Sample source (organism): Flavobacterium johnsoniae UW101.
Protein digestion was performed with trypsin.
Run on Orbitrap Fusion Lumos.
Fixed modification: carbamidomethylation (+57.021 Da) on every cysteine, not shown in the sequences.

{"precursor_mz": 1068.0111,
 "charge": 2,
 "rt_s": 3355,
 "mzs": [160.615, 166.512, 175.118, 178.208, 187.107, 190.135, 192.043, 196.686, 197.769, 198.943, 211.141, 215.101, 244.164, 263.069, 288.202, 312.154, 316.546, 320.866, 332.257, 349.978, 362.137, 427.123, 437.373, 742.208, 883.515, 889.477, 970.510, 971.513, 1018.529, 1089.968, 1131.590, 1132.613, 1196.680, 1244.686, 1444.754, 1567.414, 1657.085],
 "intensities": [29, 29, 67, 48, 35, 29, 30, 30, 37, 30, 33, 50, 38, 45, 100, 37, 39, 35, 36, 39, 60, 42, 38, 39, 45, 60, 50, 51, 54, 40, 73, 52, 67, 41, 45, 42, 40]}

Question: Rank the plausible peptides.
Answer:
1) VDM[Oxidation]VDDAELLELVEMEIR (very strong)

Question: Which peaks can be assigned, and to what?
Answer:
* 288.202 = y2
* 1131.590 = y9
* 175.118 = y1
* 889.477 = y7
* 362.137 = b3
* 1018.529 = y8
* 215.101 = b2
* 1444.754 = y12
* 1244.686 = y10
* 187.107 = a2